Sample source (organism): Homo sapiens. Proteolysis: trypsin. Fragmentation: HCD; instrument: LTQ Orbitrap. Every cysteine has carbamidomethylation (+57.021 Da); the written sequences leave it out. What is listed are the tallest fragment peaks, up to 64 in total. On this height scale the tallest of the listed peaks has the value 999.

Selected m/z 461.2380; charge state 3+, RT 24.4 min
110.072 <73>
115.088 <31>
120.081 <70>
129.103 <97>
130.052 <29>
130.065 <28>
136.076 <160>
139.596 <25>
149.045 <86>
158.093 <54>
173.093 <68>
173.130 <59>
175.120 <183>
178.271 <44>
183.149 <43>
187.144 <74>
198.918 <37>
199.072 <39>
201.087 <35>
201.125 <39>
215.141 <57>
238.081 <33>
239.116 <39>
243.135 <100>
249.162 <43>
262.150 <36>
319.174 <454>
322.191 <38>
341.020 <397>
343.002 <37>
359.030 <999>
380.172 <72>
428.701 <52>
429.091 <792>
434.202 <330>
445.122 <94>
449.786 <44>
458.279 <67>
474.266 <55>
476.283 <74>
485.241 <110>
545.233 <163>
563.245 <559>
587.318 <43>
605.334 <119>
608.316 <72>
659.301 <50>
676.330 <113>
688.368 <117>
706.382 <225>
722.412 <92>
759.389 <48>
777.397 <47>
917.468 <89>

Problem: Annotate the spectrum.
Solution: 175.12 is y1, 262.15 is y2, 319.17 is y3, 434.20 is y4, 563.25 is y5, 676.33 is y6, 605.33 is b5, 706.38 is b6, 158.09 is y1-NH3, 545.23 is y5-H2O, 659.30 is y6-NH3, 458.28 is b4-H2O, 587.32 is b5-H2O, 688.37 is b6-H2O, 120.08 is imm F

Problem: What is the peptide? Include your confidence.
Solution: KFVTETLEDGSR
Reliability: 0.99
Runners-up: none in contention

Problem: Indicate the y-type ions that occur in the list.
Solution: y1, y2, y3, y4, y5 and y6.

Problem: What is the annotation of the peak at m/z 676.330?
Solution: m/z 676.330 is labelled y6, which refers to the last 6 residues (LEDGSR), charge 1+.

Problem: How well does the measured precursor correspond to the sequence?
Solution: From the calculated m/z, 461.2368, an error of +2.6 ppm follows.

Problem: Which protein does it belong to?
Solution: Testis-expressed protein 10 (TEX10, Q9NXF1), residues 462 to 473.